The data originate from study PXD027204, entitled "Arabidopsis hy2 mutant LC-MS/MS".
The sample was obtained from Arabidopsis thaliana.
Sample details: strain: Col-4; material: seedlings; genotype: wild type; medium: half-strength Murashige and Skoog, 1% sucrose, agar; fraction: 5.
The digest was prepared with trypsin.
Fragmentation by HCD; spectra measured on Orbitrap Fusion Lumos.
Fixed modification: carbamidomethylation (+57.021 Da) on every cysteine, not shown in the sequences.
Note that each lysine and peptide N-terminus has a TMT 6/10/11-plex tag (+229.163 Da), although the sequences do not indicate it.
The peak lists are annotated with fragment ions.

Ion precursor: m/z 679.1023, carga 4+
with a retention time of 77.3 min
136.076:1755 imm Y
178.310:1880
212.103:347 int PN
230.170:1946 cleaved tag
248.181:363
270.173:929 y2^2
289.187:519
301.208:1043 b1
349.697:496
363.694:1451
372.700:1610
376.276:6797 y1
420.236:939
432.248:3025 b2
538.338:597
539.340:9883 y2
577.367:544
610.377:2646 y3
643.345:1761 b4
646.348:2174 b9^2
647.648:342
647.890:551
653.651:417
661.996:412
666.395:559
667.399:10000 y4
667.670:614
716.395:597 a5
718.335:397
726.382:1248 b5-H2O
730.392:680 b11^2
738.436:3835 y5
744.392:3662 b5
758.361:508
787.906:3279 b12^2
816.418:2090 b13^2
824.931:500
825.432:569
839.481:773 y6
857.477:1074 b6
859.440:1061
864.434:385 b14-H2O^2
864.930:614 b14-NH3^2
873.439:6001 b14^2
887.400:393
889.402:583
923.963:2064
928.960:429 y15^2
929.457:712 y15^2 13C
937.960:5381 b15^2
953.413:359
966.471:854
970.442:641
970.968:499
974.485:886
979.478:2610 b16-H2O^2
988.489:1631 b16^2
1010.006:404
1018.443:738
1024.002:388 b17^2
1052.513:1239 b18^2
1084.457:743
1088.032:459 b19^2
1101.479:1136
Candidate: AMPNTLMFRPADGNETAGAYK
Probability: 99%
Mods: only the fixed ones | Elemental formula: C113[13C]8H191N29[15N]2O35S2 | Calculated mass: 2712.3769 Da | Precursor mass error: +1.2 ppm | Intensity explained: 77% | Precursor neutral mass: 2712.380 Da | Residues whose order the peaks leave open: P3-N4, M7-R9, P10-A11